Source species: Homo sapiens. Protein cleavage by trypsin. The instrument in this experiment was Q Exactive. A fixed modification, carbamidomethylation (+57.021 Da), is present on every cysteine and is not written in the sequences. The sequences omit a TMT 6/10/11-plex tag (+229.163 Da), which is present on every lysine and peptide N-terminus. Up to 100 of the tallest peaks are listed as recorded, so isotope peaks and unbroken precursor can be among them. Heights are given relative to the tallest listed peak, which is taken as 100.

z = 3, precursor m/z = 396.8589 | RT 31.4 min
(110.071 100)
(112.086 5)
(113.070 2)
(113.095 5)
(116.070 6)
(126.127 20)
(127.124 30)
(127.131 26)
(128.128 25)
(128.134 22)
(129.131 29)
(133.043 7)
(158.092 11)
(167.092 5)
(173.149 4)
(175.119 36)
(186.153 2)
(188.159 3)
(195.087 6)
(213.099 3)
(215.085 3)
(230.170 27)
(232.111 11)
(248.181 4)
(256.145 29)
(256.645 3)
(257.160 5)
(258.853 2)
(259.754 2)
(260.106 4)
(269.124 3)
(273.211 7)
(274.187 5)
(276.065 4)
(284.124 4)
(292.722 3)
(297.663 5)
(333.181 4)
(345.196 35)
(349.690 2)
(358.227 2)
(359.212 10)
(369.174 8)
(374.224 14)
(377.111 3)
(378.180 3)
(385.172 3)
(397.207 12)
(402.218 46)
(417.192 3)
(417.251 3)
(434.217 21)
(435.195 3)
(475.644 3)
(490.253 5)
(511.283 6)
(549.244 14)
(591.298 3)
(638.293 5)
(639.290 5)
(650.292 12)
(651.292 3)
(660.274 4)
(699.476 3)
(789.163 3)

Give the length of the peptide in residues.
Residues: 8.

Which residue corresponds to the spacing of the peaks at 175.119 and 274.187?
gap=99.068; residue=valine (V); residue mass=99.068

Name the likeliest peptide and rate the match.
N[Deamidated]GHTDCVR
Reliability: 99%

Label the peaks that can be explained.
immonium H = 110.071; immonium R-NH3 = 112.086; reporter ion = 126.127; reporter ion = 127.124; reporter ion = 127.131; reporter ion = 128.128; reporter ion = 128.134; reporter ion = 129.131; immonium C(cam) = 133.043; y1-NH3 = 158.092; internal-GH-CO = 167.092; y1 = 175.119; internal-GH = 195.087; intact tag = 230.170; internal-CV-CO = 232.111; y2-NH3 = 257.160; internal-CV = 260.106; y2 = 274.187; internal-DC = 276.065; b1 = 345.196; b5-H2O++ = 369.174; a2 = 374.224; internal-TDC = 377.111; b5++ = 378.180; y6-H2O++ = 385.172; b2 = 402.218; y3-NH3 = 417.192; y3 = 434.217; a3 = 511.283; y4 = 549.244; y5 = 650.292; y5 iso1 = 651.292